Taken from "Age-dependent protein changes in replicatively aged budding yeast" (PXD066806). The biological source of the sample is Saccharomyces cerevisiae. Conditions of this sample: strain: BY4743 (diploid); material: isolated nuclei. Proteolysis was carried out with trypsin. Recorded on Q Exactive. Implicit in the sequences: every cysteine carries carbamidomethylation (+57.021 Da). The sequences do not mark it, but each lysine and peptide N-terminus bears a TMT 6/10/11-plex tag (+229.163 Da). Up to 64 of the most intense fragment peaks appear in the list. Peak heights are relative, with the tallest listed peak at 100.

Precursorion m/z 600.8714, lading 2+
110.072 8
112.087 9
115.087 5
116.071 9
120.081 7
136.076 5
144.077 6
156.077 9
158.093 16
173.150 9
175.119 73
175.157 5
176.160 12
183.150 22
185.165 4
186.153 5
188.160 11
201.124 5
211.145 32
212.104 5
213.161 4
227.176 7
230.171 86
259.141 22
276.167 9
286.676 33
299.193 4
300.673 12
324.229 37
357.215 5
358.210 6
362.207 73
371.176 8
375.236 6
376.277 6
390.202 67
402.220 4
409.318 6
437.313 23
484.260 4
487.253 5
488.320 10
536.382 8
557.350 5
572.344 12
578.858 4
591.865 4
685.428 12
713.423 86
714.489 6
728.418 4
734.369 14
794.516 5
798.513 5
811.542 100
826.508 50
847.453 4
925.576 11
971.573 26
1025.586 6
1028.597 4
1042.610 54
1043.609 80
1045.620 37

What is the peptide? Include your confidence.
CPIILVTR
Match confidence: 99%

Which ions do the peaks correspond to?
175.119 → y1
276.167 → y2
375.236 → y3
488.320 → y4
714.489 → y6
811.542 → y7
390.202 → b1
487.253 → b2
713.423 → b4
826.508 → b5
925.576 → b6
158.093 → y1-NH3
259.141 → y2-NH3
358.210 → y3-NH3
794.516 → y7-NH3
362.207 → a1
572.344 → a3
685.428 → a4
798.513 → a5
591.865 → prec-H2O++
183.150 → int(PI-CO)
185.165 → int(LV-CO)
201.124 → int(VT)
211.145 → int(PI)
213.161 → int(LV)
227.176 → int(II)
324.229 → int(PII)
437.313 → int(PIIL)
536.382 → int(PIILV)
112.087 → immonium R-NH3
230.171 → whole tag

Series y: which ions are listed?
y1, y2, y3, y4, y6 and y7.

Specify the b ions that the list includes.
b1, b2, b4, b5 and b6.